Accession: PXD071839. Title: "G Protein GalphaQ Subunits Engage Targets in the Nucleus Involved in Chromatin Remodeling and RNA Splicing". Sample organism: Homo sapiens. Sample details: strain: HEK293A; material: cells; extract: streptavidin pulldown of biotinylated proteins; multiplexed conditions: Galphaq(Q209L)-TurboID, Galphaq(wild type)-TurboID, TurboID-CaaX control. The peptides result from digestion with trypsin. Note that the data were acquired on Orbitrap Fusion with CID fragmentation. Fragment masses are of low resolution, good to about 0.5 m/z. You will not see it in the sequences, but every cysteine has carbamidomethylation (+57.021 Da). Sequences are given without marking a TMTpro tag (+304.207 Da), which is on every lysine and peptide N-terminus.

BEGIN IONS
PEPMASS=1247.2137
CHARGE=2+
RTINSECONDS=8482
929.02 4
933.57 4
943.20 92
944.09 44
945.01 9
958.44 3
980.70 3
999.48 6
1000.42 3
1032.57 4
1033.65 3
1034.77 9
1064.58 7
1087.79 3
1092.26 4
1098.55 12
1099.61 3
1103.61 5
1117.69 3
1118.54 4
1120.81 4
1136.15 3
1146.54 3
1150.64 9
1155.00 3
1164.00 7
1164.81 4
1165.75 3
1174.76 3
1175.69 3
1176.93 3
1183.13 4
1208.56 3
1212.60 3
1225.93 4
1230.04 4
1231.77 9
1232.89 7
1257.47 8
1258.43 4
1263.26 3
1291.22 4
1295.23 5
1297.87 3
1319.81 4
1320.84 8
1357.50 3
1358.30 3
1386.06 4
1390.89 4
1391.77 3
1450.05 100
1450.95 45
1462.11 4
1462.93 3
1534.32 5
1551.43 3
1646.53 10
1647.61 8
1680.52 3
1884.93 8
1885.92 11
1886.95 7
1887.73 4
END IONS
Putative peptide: LSVEEAVAAGVVGGEIQEK 90%
Mods: only the fixed ones
Chemical formula: C97[13C]14H187N23[15N]4O36
Error: +5.8 ppm
Share of listed intensity explained: 9%
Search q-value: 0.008
Protein match: Epiplakin (EPPK1, P58107)
Taxon: Homo sapiens
Residues whose order the peaks leave open: L1-V7, G13-K19
Interpreted peaks:
m/z 1231.77: b(10)
m/z 1064.58: y(7)
m/z 1232.89: b(10) isotope
m/z 1103.61: b(8)
m/z 1032.57: b(7)
m/z 1390.89: y(11)
m/z 1319.81: y(10)
m/z 1174.76: b(9)
m/z 1391.77: y(11) isotope
m/z 1175.69: b(9) isotope
m/z 1033.65: b(7) isotope